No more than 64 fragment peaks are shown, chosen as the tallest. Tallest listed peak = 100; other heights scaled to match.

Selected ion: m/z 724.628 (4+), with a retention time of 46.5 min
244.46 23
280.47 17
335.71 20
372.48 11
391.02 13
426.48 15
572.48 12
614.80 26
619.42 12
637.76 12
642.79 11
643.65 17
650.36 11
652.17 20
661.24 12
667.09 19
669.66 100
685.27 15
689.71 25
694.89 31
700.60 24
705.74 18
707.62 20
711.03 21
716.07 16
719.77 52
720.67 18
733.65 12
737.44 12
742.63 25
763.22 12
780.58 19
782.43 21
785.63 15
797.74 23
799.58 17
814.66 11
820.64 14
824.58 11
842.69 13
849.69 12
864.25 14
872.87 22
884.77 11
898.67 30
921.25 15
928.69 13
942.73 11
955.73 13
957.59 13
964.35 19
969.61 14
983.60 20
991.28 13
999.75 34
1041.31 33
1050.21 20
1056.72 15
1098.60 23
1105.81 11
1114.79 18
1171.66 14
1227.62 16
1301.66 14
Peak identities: 244.46 = y2, 280.47 = b3, 372.48 = y3, 572.48 = y5, 669.66 = y6, 733.65 = b14-18^2 or y14-18^2, 742.63 = b14^2 or y14^2, 780.58 = y7-17, 782.43 = b7-17, 797.74 = y7, 799.58 = b7, 898.67 = y8, 964.35 = b18^2, 969.61 = y9, 983.60 = b9, 999.75 = b19^2, 1041.31 = b20-18^2, 1050.21 = b20^2, 1056.72 = y10, 1098.60 = b10, 1171.66 = y11, 1227.62 = b11
Peptide: AAHFTRDLADEGKAIQDSATQPTVKPK (almost certain, 99%)
PTMs: none
Formula: C125H203N37O42
Theoretical neutral mass: 2894.4886 Da
Share of listed intensity explained: 43%
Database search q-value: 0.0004
From protein: (E3-independent) E2 ubiquitin-conjugating enzyme isoform X1 (UBE2O, A0ABM5FMF8)
Protein positions: 1283-1309
Species: Pogona vitticeps

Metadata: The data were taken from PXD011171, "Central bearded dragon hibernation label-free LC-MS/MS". The specimen is from Pogona vitticeps. Digest: trypsin. Acquired on Orbitrap Fusion Lumos. The fragment scans are low resolution (about ±0.5 m/z).